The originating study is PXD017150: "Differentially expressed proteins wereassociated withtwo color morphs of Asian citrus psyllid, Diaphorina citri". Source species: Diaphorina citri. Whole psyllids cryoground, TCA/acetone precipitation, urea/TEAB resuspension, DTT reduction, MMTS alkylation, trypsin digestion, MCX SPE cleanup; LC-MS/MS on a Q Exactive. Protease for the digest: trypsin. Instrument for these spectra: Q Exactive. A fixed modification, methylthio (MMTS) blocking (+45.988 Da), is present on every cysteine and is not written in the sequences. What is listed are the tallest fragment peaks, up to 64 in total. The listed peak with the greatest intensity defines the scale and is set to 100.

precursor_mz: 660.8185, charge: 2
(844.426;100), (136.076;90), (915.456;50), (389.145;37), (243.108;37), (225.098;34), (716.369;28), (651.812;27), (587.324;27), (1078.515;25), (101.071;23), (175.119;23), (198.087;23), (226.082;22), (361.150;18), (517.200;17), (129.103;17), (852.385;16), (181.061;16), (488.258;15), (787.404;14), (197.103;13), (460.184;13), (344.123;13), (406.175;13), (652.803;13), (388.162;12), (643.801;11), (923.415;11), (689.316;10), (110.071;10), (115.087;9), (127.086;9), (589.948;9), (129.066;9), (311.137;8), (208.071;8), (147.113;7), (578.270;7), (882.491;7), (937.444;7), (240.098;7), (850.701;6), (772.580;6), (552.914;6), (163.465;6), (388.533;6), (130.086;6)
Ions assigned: y1 (175.119) | y4 (488.258) | y5 (587.324) | y6 (716.369) | y7 (787.404) | y8 (844.426) | y9 (915.456) | y10 (1078.515) | b2 (243.108) | b3 (406.175) | b2-H2O (225.098) | b2-NH3 (226.082) | b3-H2O (388.162) | b3-NH3 (389.145) | b4-NH3 (460.184) | b5-NH3 (517.200) | a1 (101.071) | precursor-H2O++ (651.812) | int. AG (129.066) | imm(Y) (136.076)
Match: QNYAGAEVNAQR [99%]
PTMs: none; Molecular formula: C54H85N19O20; Cleavages seen: 8 of 11; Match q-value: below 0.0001; Source protein: LOW QUALITY PROTEIN: laminin subunit gamma-1 (LOC103508584, A0A3Q0IWC8); Residues: 1430-1441; Taxon: Diaphorina citri; Measured neutral mass: 1319.622 Da; Residues the ladder does not order: Q1-N2, N9-Q11